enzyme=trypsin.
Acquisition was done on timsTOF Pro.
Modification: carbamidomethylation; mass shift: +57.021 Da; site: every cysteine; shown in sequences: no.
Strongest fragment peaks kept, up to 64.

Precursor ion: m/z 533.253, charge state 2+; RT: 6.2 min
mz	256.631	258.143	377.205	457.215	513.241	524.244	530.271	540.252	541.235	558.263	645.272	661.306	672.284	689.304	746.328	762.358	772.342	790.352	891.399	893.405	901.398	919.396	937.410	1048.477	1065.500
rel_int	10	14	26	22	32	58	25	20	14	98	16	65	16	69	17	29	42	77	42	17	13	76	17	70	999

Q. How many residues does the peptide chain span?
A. Residue count: 9.

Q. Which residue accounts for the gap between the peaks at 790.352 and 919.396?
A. Here the gap is 129.044, a match for glutamate (E) with its residue mass of 129.043.

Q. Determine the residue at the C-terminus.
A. K, that is, lysine.

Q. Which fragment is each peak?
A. y3 at 377.205, b4 at 457.215, b5 at 558.263, b6 at 689.304, b7 at 790.352, b8 at 919.396, y2-H2O at 258.143, b5-H2O at 540.252, b5-NH3 at 541.235, b6-NH3 at 672.284, b7-H2O at 772.342, a5 at 530.271, a6 at 661.306, a7 at 762.358, a8 at 891.399, p-H2O++ at 524.244, p at 1065.500

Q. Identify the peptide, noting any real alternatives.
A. {"RGENTMTEK": "very high, 99%"}

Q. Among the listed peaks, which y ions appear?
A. y3.